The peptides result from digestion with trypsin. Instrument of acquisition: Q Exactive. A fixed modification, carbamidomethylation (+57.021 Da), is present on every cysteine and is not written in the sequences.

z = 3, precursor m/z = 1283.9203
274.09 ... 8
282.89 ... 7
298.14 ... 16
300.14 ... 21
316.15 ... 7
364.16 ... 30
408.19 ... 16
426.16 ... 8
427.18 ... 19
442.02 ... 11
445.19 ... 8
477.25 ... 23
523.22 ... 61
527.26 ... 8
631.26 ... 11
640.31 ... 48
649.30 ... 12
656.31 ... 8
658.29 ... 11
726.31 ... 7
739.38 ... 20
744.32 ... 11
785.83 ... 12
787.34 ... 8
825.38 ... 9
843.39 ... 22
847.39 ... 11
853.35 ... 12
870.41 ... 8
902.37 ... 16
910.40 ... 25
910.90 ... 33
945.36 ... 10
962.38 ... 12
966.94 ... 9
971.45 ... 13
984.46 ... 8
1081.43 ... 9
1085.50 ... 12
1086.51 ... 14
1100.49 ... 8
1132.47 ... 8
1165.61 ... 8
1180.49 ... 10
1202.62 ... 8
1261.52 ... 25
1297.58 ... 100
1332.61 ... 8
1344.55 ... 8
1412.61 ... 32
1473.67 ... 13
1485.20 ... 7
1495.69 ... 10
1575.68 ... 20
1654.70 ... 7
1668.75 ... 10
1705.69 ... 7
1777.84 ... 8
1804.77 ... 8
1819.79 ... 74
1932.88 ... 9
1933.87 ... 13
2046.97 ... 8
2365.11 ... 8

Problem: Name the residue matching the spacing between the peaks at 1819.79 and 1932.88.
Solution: Here the gap is 113.09, a match for leucine or isoleucine (L/I) with its residue mass of 113.08.

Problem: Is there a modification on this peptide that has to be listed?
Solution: Modifications to report: none.

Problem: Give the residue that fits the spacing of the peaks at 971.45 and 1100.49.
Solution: The observed gap, 129.04, agrees with the residue mass of glutamate (E), 129.04.

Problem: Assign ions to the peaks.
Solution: {"298.14": "b3-H2O", "300.14": "int. PMA", "316.15": "b3", "364.16": "y3", "408.19": "int. PFY", "426.16": "int. FYD", "427.18": "b4-H2O", "445.19": "b4", "477.25": "y4", "523.22": "int. PFYD", "527.26": "int. PMAVQ", "640.31": "y5", "649.30": "y11++", "656.31": "int. PMAVQE", "658.29": "int. PDTNMV", "726.31": "b7-H2O", "739.38": "y6", "744.32": "b7", "825.38": "b8-H2O", "843.39": "b8", "853.35": "y14-NH3++", "870.41": "y7", "910.40": "y15++", "910.90": "y15++ iso1", "966.94": "y16++", "971.45": "b9", "984.46": "y8", "1085.50": "y9", "1086.51": "y9 iso1", "1100.49": "b10", "1297.58": "y11", "1412.61": "y12", "1575.68": "y13", "1705.69": "b16", "1804.77": "b17", "1819.79": "y15", "1932.88": "y16", "1933.87": "y16 iso1"}

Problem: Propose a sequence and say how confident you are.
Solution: DLSEPMAVQEMDTSNGVLLPFYDPDTNMVYLCGK
Posterior probability: 0.99

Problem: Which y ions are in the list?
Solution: y3, y4, y5, y6, y7, y8, y9, y11, y12, y13, y15 and y16.

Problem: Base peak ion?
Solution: The signal at m/z 1297.58 is annotated y11: the last 11 residues (PDTNMVYLCGK), charge 1+.

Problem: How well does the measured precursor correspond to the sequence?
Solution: The m/z calculates to 1283.9171, so the error is +2.5 ppm.